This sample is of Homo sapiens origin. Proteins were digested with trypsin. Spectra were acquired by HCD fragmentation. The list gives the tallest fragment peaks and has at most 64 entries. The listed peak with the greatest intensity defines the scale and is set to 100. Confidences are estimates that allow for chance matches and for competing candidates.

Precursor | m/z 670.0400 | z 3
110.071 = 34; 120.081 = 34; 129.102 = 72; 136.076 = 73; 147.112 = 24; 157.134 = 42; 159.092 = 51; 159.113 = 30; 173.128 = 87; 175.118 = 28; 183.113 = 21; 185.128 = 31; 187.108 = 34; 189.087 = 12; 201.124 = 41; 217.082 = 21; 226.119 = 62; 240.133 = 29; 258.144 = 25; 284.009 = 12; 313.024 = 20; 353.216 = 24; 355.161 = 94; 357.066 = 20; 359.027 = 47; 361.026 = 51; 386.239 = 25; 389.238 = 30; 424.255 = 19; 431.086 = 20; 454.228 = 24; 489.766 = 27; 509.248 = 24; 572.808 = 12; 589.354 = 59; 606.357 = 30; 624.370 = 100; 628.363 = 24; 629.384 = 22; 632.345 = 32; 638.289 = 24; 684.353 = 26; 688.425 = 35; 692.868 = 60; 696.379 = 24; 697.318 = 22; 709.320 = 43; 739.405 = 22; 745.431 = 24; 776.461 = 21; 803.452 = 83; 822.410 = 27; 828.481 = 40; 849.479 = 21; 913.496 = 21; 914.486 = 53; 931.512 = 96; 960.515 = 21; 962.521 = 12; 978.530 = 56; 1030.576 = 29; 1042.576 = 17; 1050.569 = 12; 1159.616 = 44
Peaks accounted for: 147.112 is y1+ +K; 389.238 is y3+ +LE; 589.354 is y5+ +SL; 688.425 is y6+ +V; 803.452 is y7+ +D; 931.512 is y8+ +Q; 1030.576 is y9+ +V; 1159.616 is y10+ +E; 692.868 is y12++ +PQ; 240.133 is b2+ +(pyro)-QK; 353.216 is b3+ +I; 424.255 is b4+ +A; 624.370 is b6+ +SL; 849.479 is b8+ +PQ; 978.530 is b9+ +E; 489.766 is b9++; 129.102 is y1-H2O+; 258.144 is y2-H2O+; 913.496 is y8-H2O+; 914.486 is y8-NH3+; 684.353 is y12-NH3++; 606.357 is b6-H2O+; 960.515 is b9-H2O+; 355.161 is PQE internal; 454.228 is PQEV internal; 697.318 is PQEVQD internal
Proposed peptides:
1. (pyro)-QKIASLPQEVQDVSLLEK	90%
Modified residues: cyclisation to pyroglutamate on the N-terminus | Share of listed intensity explained: 49% | Cleavages seen: 12 of 17 | Stretches of unproven order: Q1-K2, S5-L6, P7-Q8, S14-L15, L16-E17